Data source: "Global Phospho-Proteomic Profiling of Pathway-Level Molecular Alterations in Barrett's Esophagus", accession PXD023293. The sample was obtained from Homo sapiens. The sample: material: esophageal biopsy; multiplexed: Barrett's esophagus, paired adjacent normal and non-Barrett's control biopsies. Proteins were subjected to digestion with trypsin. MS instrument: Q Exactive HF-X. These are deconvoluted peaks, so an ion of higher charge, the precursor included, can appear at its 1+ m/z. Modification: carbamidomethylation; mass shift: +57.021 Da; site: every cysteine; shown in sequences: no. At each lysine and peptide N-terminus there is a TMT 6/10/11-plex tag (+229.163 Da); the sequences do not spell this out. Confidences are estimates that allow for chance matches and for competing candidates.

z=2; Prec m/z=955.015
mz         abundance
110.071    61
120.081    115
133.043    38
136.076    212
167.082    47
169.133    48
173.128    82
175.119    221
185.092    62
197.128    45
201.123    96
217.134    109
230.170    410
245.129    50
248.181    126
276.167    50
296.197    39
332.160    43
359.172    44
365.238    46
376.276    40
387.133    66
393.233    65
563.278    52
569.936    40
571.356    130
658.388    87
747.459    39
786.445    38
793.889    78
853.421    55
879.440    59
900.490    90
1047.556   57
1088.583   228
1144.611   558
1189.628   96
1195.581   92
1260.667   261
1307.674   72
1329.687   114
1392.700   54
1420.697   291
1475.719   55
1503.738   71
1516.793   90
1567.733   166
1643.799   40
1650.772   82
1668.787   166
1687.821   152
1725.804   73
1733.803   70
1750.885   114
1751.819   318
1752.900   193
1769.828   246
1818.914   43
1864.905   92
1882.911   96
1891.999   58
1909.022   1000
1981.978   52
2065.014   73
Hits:
- YGNSSASGIEILAIER, weak
Annotated peaks:
p 1909.022
cleaved tag 230.170
y1 175.119
immonium Y 136.076
b10 1195.581
y15 1516.793
b1 393.233
a1 365.238